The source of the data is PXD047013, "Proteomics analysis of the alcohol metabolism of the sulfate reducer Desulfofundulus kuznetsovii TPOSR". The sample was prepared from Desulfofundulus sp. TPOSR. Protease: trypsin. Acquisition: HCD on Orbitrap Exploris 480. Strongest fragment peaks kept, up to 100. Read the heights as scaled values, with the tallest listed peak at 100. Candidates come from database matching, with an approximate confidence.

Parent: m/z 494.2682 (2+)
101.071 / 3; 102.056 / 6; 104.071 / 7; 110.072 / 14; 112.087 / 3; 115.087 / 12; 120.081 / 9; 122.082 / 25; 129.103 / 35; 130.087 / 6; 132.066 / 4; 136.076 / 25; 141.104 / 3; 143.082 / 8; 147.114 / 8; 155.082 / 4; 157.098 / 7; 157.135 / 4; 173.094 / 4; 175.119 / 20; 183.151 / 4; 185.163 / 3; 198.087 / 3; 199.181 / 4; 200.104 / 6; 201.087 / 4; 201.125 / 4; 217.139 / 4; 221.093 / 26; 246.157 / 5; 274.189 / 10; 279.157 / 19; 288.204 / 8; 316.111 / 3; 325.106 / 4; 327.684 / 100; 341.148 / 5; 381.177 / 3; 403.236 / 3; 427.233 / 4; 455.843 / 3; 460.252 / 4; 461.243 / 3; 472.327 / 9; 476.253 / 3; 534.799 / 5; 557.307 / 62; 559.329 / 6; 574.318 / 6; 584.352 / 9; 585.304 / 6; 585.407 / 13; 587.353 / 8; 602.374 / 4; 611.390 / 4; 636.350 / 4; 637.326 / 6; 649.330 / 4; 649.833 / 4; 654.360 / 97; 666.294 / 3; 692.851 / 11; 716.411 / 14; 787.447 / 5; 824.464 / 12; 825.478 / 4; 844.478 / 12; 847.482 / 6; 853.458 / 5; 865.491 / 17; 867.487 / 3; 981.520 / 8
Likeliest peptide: YGLPPGEVR - 0.99
Error: +3.4 ppm | Cleavages seen: 8 of 8 | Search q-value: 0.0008 | From protein: Pyridoxal phosphate homeostasis protein (SAMN02745219_00665, A0A1M6CFQ8) | Residues the ladder does not order: none
What each peak is: 175.12 -> y1; 274.19 -> y2; 403.24 -> y3; 460.25 -> y4; 557.31 -> y5; 279.16 -> y5^2; 654.36 -> y6; 327.68 -> y6^2; 824.46 -> y8; 221.09 -> b2; 585.30 -> b6; 636.35 -> y6-H2O; 155.08 -> int(PG); 381.18 -> int(PPGE); 102.06 -> imm(E); 112.09 -> imm(R-NH3); 136.08 -> imm(Y)